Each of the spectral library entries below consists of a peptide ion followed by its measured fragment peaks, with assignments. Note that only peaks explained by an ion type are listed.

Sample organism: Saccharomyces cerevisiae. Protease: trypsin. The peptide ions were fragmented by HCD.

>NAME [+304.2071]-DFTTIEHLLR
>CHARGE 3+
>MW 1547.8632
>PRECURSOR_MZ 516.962
Peak m/z, Height, label
110.071, 31, imm(H)
120.080, 48, imm(F)
175.118, 44, y1
249.098, 15, internal EH-H2O
251.150, 16, internal HL
267.108, 18, internal EH
269.676, 34, y4^2
288.202, 30, y2
305.214, 31, cleaved tag
380.192, 20, internal IEH
401.287, 54, y3
420.241, 99, b1
538.345, 90, y4
539.314, 12, a2
567.310, 67, b2
649.377, 16, y5-H2O
650.347, 38, b3-H2O
667.388, 100, y5
668.356, 35, b3
751.394, 41, b4-H2O
769.405, 57, b4
780.472, 40, y6
881.519, 27, y7
1011.532, 11, b6
How sure: high

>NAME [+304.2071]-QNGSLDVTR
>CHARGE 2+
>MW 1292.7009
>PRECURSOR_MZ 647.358
Peak m/z, Height, label
175.119, 38, y1
259.140, 13, y2-NH3
276.166, 8, y2
305.214, 12, cleaved tag
375.235, 100, y3
433.273, 17, b1
490.262, 7, y4
638.353, 11, prec-H2O^2
638.845, 14, prec-NH3^2
691.370, 15, b4
747.400, 8, y7
804.456, 8, b5
861.441, 20, y8
919.480, 67, b6
1018.549, 10, b7
How sure: high

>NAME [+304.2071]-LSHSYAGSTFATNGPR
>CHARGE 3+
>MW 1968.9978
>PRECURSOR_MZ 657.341
Peak m/z, Height, label
110.071, 45, imm(H)
136.076, 14, imm(Y)
312.693, 13, b3-H2O^2
321.699, 53, b3^2
356.209, 78, b4-H2O^2
365.215, 100, b4^2
390.304, 11, a1
418.299, 32, b1
437.741, 15, b5-H2O^2
482.265, 14, b6^2
487.321, 14, b2-H2O
505.331, 71, b2
615.321, 19, y6
642.390, 13, b3
762.389, 22, y7
863.436, 18, y8
950.468, 22, y9
1007.490, 60, y10
1078.527, 58, y11
1079.529, 72, y11 isotope
1241.590, 19, y12
1328.624, 11, y13
How sure: high

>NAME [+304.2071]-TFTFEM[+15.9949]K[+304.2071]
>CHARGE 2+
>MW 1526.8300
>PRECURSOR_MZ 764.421
Peak m/z, Height, label
305.214, 23, cleaved tag
378.268, 8, a1
406.261, 24, b1
451.320, 33, y1
534.357, 20, y2-CH4SO
553.331, 13, b2
598.355, 6, y2
654.378, 18, b3
663.400, 11, y3-CH4SO
732.423, 100, prec-CH4SO^2
773.451, 13, a4
801.447, 15, b4
810.469, 15, y4-CH4SO
902.495, 7, a5
911.512, 13, y5-CH4SO
930.488, 32, b5
1013.527, 11, b6-CH4SO
1058.582, 20, y6-CH4SO
How sure: high